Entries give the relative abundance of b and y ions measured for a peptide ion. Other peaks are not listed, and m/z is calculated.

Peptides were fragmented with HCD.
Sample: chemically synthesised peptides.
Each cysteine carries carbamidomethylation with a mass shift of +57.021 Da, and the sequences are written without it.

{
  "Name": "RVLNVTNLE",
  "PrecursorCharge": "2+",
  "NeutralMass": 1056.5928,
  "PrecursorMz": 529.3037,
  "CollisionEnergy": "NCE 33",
  "moz": [148.0604,242.1555,256.1768,261.1445,291.6897,342.2136,369.2609,455.7771,483.3038,582.3722,683.4199,797.4628,910.5469],
  "intensity": [24.0,2.0,2.0,21.0,2.0,5.0,7.0,8.0,30.0,37.0,19.0,100.0,12.0],
  "label": ["y1+","b4++","b2+","y2+","b5++","b6++","b3+","b8++","b4+","b5+","b6+","b7+","b8+"]
}

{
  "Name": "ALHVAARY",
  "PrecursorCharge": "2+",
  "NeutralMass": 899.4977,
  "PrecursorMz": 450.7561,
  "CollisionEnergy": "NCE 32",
  "moz": [182.0812,185.1284,290.1661,322.1874,338.1823,358.6956,360.2192,409.2194,415.2376,421.2558,480.2565,492.2929,563.3300,579.3250,716.3839,829.4679],
  "intensity": [22.0,3.0,2.0,41.0,3.0,88.0,1.0,7.0,6.0,3.0,84.0,1.0,2.0,100.0,32.0,1.0],
  "label": ["y1+","b2+","y5++","b3+","y2+","y6++","b7++","y3+","y7++","b4+","y4+","b5+","b6+","y5+","y6+","y7+"]
}

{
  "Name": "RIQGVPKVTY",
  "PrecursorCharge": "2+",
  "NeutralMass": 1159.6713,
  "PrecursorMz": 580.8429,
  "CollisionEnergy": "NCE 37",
  "moz": [182.0812,277.6741,283.1288,382.1973,398.2510,439.7822,455.2725,490.3060,554.3409,607.3450,651.3937,779.4886,878.5571],
  "intensity": [20.0,2.0,27.0,3.0,3.0,30.0,18.0,5.0,100.0,4.0,4.0,48.0,10.0],
  "label": ["y1+","b5++","y2+","y3+","b3+","b8++","b4+","b9++","b5+","y5+","b6+","b7+","b8+"]
}

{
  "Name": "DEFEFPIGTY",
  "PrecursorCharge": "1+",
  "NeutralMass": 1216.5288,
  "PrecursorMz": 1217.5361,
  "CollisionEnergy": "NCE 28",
  "moz": [182.0812,245.0768,340.1503,392.1452,453.2344,521.1878,550.2871,668.2562,697.3555,765.3090,878.3931,935.4146,1036.4622],
  "intensity": [2.0,7.0,4.0,12.0,2.0,22.0,100.0,9.0,19.0,7.0,2.0,2.0,2.0],
  "label": ["y1+","b2+","y3+","b3+","y4+","b4+","y5+","b5+","y6+","b6+","b7+","b8+","b9+"]
}

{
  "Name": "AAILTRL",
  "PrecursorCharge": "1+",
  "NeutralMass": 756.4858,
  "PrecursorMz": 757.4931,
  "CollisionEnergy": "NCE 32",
  "moz": [256.1656,288.2030,369.2496,389.2507,470.2973,502.3347,615.4188,626.3984],
  "intensity": [100.0,9.1,36.4,9.1,22.7,9.1,4.5,54.5],
  "label": ["b3+","y2+","b4+","y3+","b5+","y4+","y5+","b6+"]
}